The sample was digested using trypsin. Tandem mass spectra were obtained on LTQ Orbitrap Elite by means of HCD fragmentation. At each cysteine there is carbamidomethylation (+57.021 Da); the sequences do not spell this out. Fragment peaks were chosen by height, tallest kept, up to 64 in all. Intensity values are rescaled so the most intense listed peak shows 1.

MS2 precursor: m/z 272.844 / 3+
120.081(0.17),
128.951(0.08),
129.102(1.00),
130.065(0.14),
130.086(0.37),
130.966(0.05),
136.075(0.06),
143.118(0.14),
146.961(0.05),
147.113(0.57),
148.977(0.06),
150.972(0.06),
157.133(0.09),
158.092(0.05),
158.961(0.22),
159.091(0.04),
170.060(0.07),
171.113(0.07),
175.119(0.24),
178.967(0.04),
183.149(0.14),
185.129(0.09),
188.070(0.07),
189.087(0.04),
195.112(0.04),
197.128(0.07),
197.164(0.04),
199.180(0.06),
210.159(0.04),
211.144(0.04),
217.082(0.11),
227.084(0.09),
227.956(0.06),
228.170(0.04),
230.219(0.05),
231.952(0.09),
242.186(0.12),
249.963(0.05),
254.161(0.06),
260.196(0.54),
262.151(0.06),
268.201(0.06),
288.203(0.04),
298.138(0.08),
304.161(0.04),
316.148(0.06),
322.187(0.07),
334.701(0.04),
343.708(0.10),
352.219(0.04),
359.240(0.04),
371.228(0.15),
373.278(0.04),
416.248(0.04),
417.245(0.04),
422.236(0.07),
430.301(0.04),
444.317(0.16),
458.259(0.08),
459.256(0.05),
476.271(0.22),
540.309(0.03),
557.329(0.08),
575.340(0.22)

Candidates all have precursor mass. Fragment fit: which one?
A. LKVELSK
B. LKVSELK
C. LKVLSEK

It is B, LKVSELK. A count of matched b and y ions gives 5 for A, 7 for B and 5 for C.

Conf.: 98%
Peak assignments:
m/z 129.102: y1-H2O
m/z 147.113: y1
m/z 260.196: y2
m/z 130.086: y1-NH3
m/z 575.340: y5
m/z 476.271: y4
m/z 371.228: y3-H2O
m/z 242.186: b2
m/z 343.708: y6-NH3++
m/z 298.138: internal VSE-H2O
m/z 458.259: y4-H2O
m/z 557.329: b5
m/z 316.148: internal VSE
m/z 352.219: y6++